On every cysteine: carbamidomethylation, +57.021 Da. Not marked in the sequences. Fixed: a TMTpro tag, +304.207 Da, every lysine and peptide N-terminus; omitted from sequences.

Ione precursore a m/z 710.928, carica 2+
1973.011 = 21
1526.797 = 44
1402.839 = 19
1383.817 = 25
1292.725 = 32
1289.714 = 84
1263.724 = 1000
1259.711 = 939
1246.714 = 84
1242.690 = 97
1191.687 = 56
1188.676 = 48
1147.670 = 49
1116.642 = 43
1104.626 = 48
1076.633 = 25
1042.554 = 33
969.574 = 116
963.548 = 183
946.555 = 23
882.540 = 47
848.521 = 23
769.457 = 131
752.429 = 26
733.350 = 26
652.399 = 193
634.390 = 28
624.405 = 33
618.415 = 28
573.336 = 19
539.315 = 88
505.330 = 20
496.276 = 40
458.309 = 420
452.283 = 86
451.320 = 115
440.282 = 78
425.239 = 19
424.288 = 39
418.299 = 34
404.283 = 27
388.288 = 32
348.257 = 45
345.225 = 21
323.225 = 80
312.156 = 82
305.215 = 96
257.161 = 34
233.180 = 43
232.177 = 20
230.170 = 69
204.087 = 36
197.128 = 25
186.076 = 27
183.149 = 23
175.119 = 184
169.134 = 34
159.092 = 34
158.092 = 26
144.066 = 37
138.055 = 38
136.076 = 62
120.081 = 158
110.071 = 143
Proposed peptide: FSLPVDLAVR [0.99]
Share of listed intensity explained: 37%
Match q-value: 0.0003
Precursor neutral mass: 1419.841 Da
Peak assignments:
mz,ion
458.309,y4
652.399,b3
175.119,y1
963.548,b6
120.081,F immonium
769.457,y7
969.574,y9
305.215,whole tag
539.315,b2
452.283,b1
312.156,int PVD
1147.670,b8
882.540,y8
496.276,int PVDLA
424.288,a1
257.161,y2-NH3
624.405,a3
634.390,b3-H2O
752.429,y7-NH3
158.092,y1-NH3
1076.633,b7
848.521,b5
345.225,y3
425.239,int LPVD
573.336,y5

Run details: Organism(s): Rattus norvegicus. The sample: material: hippocampus; time: aged (70 weeks old at start); tmt mix: ethanol gavage and water gavage rats; fraction: 15. The protease used was trypsin. Instrument | Q Exactive HF.